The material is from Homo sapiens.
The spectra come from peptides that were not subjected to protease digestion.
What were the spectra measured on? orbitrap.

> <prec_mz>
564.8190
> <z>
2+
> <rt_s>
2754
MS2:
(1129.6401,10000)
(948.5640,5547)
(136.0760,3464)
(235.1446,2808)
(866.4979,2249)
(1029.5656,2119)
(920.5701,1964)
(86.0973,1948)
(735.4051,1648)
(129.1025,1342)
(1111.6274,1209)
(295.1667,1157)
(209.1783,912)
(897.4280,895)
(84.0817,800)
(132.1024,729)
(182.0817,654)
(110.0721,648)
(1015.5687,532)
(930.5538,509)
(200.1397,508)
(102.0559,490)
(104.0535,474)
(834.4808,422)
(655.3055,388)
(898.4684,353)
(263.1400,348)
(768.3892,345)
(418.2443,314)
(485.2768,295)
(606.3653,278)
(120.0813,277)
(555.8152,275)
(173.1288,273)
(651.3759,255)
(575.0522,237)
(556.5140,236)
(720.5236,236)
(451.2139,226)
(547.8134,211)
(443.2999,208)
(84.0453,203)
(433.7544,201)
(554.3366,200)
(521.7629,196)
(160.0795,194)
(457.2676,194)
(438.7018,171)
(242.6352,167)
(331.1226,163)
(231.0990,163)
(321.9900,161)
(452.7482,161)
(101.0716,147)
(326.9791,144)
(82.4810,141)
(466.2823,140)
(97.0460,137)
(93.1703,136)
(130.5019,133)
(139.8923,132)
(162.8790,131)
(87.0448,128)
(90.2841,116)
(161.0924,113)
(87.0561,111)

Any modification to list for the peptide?
None.

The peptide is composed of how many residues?
Peptide length = 9 residues.

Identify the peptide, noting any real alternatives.
  VYSKKVEYL: 98%

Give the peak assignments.
132.1024 [y1]; 295.1667 [y2]; 651.3759 [y5]; 866.4979 [y7]; 433.7544 [y7(2+)]; 1029.5656 [y8]; 263.1400 [b2]; 606.3653 [b5]; 834.4808 [b7]; 235.1446 [a2]; 555.8152 [p-H2O(2+)]; 443.2999 [int(SKKV)]; 84.0453 [imm(E-H2O)]; 84.0817 [imm(K-NH3)]; 86.0973 [imm(L/I)]; 102.0559 [imm(E)]; 136.0760 [imm(Y)]

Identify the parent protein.
Condensin-2 complex subunit H2 (NCAPH2, Q6IBW4), residues 66 to 74.

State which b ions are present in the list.
b2, b5 and b7.

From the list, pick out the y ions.
y1, y2, y5, y7 and y8.

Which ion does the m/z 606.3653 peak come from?
Ion: b5. m/z: 606.3653. Corresponds to the first 5 residues (VYSKK), charge 1+.